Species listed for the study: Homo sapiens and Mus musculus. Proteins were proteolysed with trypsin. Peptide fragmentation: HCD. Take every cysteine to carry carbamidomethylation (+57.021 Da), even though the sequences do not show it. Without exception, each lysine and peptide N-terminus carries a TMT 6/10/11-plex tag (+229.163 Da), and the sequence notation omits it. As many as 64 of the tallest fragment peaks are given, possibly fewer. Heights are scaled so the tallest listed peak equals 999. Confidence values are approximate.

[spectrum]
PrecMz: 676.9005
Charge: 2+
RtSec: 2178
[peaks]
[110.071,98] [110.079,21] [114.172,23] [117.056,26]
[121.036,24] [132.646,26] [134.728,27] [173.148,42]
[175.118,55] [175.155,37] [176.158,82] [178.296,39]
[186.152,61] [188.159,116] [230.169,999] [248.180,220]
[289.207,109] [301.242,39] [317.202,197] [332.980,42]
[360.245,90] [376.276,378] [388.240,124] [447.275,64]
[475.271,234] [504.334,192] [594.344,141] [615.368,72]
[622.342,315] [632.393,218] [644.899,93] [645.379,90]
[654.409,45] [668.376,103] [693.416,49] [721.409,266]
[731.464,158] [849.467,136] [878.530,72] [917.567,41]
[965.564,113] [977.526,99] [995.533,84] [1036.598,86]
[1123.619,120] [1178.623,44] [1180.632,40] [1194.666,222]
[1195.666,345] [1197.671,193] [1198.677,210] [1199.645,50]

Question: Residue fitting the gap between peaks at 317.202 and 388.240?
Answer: The gap is 71.038, which matches alanine (A), residue mass 71.037.

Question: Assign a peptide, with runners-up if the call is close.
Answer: SASFVQQK
Confidence in the match: almost certain, 99%
Alternative assignments: none close

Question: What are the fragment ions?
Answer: {"376.276": "y1", "504.334": "y2", "632.393": "y3", "731.464": "y4", "878.530": "y5", "965.564": "y6", "1036.598": "y7", "317.202": "b1", "388.240": "b2", "475.271": "b3", "622.342": "b4", "721.409": "b5", "849.467": "b6", "977.526": "b7", "615.368": "y3-NH3", "289.207": "a1", "360.245": "a2", "447.275": "a3", "594.344": "a4", "693.416": "a5", "230.169": "cleaved tag"}

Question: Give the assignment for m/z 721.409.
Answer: That peak, m/z 721.409, is b5: the first 5 residues (SASFV), charge 1+.

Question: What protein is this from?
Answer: Serine/arginine repetitive matrix protein 2 (Srrm2, Q8BTI8, Mus musculus), residues 1020 to 1027.

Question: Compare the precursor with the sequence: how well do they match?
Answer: Taking 676.9005 as the calculated m/z, the error equals -0.1 ppm.